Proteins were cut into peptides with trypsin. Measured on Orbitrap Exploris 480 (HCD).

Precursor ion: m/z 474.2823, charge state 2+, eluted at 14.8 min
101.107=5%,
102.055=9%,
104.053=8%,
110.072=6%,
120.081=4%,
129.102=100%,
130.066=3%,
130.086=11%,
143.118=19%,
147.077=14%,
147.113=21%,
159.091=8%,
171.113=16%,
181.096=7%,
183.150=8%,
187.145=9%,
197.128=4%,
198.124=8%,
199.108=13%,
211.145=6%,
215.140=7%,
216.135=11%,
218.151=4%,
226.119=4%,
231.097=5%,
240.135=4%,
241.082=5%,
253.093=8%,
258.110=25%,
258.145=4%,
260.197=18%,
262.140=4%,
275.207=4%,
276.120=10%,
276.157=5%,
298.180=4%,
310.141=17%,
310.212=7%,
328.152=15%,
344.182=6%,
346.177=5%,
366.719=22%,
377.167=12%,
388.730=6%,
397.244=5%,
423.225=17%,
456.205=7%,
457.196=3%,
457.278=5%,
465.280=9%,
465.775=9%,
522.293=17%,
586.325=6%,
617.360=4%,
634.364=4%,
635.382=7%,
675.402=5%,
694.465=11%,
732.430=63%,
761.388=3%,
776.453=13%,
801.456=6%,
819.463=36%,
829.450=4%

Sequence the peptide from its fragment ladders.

The precursor's neutral mass is 946.550 Da, given m/z 474.2823 and charge 2+.

y series, reading in from the C-terminus, initial value water plus a proton (19.018):
y1 147.113: +128.095 = K
y2 276.157: +129.044 = E
y3 423.225: +147.068 = F
y4 522.293: +99.068 = V
y5 635.382: +113.089 = L/I
y6 732.430: +97.048 = P
y7 819.463: +87.033 = S
Last y -> MH+ (whole peptide): 128.09 = K

Take a proton (1.007) as the start and read the b series from the N-terminus:
b2 216.135: +215.128 = tentatively K + S, order unknown
b? 801.456: +585.321 = a stretch that the mass alone does not identify
MH+ minus water minus the last b ion: 128.09 = K

The matched peptide is KSPIVFEK, calculated mass 946.549 Da. Note that the steps do not separate L from I.

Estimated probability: 99%
Assigned peaks:
y1-H2O+ 129.102
y6+ 732.430
y7+ 819.463
y6++ 366.719
y1+ 147.113
y3+ 423.225
y4+ 522.293
b2-NH3+ 199.108
b2+ 216.135
y1-NH3+ 130.086
prec-NH3++ 465.775
E immonium 102.055
prec-H2O++ 465.280
b2-H2O+ 198.124
internal-PIV 310.212
y5+ 635.382
b7+ 801.456
internal-PIVFE 586.325
internal-SPIV 397.244
y2+ 276.157
internal-PIVF 457.278
a1+ 101.107
F immonium 120.081
y2-H2O+ 258.145